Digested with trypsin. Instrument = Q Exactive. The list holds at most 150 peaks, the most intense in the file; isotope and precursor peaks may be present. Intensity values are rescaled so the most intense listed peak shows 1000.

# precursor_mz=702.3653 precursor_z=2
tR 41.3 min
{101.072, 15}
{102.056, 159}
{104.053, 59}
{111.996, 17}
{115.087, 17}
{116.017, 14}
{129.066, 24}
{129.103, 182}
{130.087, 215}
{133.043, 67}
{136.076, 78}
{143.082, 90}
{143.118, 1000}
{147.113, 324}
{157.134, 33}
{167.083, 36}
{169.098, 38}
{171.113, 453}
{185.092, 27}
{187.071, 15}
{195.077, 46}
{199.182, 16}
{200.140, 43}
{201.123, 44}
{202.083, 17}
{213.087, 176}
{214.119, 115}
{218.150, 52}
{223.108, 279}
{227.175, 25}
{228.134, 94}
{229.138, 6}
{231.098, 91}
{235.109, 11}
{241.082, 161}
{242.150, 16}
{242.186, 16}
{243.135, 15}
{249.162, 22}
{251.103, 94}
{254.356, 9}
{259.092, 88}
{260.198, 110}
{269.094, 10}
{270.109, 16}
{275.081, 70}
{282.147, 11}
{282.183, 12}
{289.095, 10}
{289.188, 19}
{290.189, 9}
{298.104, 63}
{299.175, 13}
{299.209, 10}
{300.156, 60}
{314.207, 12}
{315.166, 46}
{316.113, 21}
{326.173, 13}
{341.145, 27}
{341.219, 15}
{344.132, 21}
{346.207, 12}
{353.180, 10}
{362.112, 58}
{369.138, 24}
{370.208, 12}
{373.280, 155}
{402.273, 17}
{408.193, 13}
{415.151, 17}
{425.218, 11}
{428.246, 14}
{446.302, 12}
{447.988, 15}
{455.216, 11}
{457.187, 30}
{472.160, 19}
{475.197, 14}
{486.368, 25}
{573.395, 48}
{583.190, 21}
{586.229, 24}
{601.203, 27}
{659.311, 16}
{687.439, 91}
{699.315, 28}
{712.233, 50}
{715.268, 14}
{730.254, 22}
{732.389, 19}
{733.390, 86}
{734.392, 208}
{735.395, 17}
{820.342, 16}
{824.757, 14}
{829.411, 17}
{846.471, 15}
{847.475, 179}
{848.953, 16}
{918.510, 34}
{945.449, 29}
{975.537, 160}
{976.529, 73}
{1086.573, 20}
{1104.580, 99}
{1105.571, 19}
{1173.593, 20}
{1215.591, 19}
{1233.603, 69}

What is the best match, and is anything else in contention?
1. GIEEGAC[Carbamidomethyl]NSILIK, 99%

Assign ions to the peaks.
147.113 [y1] | 260.198 [y2] | 373.280 [y3] | 486.368 [y4] | 573.395 [y5] | 687.439 [y6] | 847.475 [y7] | 918.510 [y8] | 975.537 [y9] | 1104.580 [y10] | 1233.603 [y11] | 171.113 [b2] | 300.156 [b3] | 129.103 [y1-H2O] | 130.087 [y1-NH3] | 242.186 [y2-H2O] | 1086.573 [y10-H2O] | 1215.591 [y11-H2O] | 282.147 [b3-H2O] | 143.118 [a2] | 101.072 [internal-GA-CO] | 129.066 [internal-GA] | 187.071 [internal-EG] | 199.182 [internal-IL-CO] | 201.123 [internal-SI] | 202.083 [internal-NS] | 227.175 [internal-IL] | 231.098 [internal-EE-CO] | 241.082 [internal-EE-H2O] | 243.135 [internal-IE] | 259.092 [internal-EE] | 275.081 [internal-C[Carbamidomethyl]N] | 289.095 [internal-GAC[Carbamidomethyl]] | 298.104 [internal-EEG-H2O] | 314.207 [internal-SIL] | 315.166 [internal-NSI] | 316.113 [internal-EEG] | 362.112 [internal-C[Carbamidomethyl]NS] | 475.197 [internal-C[Carbamidomethyl]NSI] | 102.056 [E immonium] | 133.043 [C(cam) immonium]